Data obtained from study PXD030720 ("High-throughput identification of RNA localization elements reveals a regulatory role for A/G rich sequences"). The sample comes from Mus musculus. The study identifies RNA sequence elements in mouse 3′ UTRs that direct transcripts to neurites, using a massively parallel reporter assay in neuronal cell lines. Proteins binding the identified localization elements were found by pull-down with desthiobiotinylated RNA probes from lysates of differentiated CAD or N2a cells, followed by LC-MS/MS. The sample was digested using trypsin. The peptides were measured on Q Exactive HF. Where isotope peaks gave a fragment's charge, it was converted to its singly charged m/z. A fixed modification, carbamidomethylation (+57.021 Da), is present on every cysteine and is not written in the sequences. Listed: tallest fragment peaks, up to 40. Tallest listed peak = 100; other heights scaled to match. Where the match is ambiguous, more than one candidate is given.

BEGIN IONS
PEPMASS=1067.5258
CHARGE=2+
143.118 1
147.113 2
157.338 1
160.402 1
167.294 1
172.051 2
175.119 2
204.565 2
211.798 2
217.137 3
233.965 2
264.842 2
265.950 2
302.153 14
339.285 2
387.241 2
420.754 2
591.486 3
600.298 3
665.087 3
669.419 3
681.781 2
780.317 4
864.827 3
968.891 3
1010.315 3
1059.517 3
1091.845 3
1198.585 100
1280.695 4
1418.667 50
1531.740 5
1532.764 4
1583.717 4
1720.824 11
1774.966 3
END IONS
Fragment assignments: y1 +R = 175.119 | y11 = 1198.585 | y13 +GY = 1418.667 | y14 +L = 1531.740 | b3 +MLG = 302.153 | a2 = 217.137
Top hit: MLGIGMLGYPGFQATTYASR
Match confidence: very likely
Modified residues: none | Calculated mass: 2133.0387 Da | Mass error: -0.8 ppm | Explained intensity: 68% | Source protein: RNA-binding protein Musashi homolog 1 (Msi1, Q61474) | Neutral mass: 2133.037 Da